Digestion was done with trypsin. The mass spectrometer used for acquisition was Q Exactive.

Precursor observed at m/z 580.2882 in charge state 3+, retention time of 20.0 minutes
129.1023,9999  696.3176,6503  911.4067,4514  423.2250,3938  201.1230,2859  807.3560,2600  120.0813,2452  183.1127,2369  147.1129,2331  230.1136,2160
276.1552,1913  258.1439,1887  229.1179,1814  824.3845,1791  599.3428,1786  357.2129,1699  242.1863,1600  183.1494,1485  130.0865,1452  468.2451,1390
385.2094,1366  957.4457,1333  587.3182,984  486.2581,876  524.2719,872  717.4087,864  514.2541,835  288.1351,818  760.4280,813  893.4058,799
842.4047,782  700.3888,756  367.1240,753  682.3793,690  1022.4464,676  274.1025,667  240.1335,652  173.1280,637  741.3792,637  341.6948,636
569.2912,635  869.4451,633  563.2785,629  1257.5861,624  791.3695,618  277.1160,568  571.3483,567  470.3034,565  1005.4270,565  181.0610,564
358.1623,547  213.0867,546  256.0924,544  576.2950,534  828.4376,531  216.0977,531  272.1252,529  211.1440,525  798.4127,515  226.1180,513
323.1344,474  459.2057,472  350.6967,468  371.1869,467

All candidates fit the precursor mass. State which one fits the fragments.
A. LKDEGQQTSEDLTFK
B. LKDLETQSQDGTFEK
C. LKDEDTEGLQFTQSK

Answer: B

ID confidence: 99%
Peaks accounted for:
y1+ 147.1129
y2+ 276.1552
y3+ 423.2250
y4+ 524.2719
y6+ 696.3176
y7+ 824.3845
y8+ 911.4067
b2+ 242.1863
b3+ 357.2129
b4+ 470.3034
b5+ 599.3428
b6+ 700.3888
b6++ 350.6967
b7+ 828.4376
y1-H2O+ 129.1023
y1-NH3+ 130.0865
y2-H2O+ 258.1439
y5-H2O+ 563.2785
y7-NH3+ 807.3560
y8-H2O+ 893.4058
y9-NH3+ 1022.4464
b6-H2O+ 682.3793
b6-H2O++ 341.6948
a5+ 571.3483
DL-CO internal 201.1230
QS internal 216.0977
DL internal 229.1179
TQ internal 230.1136
DGT-H2O internal 256.0924
DGT internal 274.1025
FE internal 277.1160
DLE internal 358.1623
DLET internal 459.2057
KDLE internal 486.2581
imm. F 120.0813